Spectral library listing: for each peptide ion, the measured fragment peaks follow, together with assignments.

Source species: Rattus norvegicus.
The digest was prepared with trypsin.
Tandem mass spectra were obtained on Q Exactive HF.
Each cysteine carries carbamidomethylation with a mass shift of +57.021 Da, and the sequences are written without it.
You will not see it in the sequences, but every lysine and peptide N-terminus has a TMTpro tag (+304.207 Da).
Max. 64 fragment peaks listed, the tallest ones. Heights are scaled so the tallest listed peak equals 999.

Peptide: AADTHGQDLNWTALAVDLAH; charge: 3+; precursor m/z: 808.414
110.071=849 [Imm-H]  120.081=43  156.077=999 [y1]
159.092=78 [Imm-W]  209.103=65 [y2-H2O]  227.114=288 [y2]
230.170=46  239.114=40 [int. TH]  286.140=53 [int. AVD]
313.187=45  340.192=119  376.252=60 [b1]
399.224=56 [int. LAVD]  447.289=41 [b2]  451.320=51
455.225=126 [y4]  470.260=48  539.221=46
554.293=75 [y5]  562.316=444 [b3]  576.368=77
625.331=102 [y6]  645.352=64 [b4-H2O]  663.364=319 [b4]
738.417=75 [y7]  772.428=137 [a5]  782.412=48 [b5-H2O]
800.423=284 [b5]  813.479=39  831.490=116
857.444=196 [b6]  874.470=104  910.500=100 [y9]
957.508=74 [a7]  962.530=173  985.502=193 [b7]
1075.615=147  1083.506=55 [b8-NH3]  1096.580=59 [y10]
1100.530=877 [b8]  1185.619=119 [a9]  1210.622=58 [y11]
1213.614=276 [b9]  1282.635=82  1299.661=102 [a10]
1309.637=90 [b10-H2O]  1327.655=701 [b10]  1450.698=64
1467.716=286  1485.740=186 [a11]  1513.736=303 [b11]
1569.761=79  1579.745=114  1596.771=467 [b12-H2O]
1641.794=64  1650.785=105  1667.805=470 [b13-H2O]
1685.820=399 [b13]  1781.883=73 [b14-NH3]  1798.905=188 [b14]
1852.917=57 [b15-NH3]  1869.941=107 [b15]  2067.012=52 [b17-NH3]
2084.031=70 [b17]
P(correct): 99%